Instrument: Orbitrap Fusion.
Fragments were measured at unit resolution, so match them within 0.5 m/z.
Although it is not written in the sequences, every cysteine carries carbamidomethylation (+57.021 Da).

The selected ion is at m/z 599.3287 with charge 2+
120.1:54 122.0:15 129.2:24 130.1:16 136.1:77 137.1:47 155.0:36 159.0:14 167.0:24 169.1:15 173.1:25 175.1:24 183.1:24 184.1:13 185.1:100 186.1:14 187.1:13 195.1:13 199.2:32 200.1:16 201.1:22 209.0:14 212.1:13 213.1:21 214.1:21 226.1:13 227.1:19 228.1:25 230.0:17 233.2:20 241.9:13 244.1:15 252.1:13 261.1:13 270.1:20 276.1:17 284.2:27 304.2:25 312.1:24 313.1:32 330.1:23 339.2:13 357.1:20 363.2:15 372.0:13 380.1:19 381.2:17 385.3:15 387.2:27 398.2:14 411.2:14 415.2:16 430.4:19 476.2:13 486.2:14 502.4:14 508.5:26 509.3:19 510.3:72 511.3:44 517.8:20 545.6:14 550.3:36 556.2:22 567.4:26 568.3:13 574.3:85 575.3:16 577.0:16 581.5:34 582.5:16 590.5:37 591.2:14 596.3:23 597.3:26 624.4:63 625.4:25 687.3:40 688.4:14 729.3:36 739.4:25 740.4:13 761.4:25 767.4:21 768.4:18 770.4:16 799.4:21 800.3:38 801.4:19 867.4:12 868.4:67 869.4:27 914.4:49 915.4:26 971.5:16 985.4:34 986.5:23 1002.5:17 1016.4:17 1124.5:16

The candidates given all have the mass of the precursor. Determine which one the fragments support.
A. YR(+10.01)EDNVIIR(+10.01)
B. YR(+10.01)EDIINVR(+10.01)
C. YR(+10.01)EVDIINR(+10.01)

Answer: B
Matched b and y ions stand at 11 for A, 14 for B and 5 for C.

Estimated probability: 99%
Peak annotations:
185.1 → y_1
284.2 → y_2
312.1 → b_2-H2O
313.1 → b_2-NH3 or y_5^2+
330.1 → b_2
398.2 → y_3
511.3 → y_4
517.8 → y_8^2+
556.2 → b_4-H2O
574.3 → b_4
575.3 → b_4 13C
590.5 → precursor-H2O^2+
624.4 → y_5
625.4 → y_5 13C
687.3 → b_5
688.4 → b_5 13C
739.4 → y_6
740.4 → y_6 13C
800.3 → b_6
801.4 → b_6 13C
868.4 → y_7
869.4 → y_7 13C
914.4 → b_7
915.4 → b_7 13C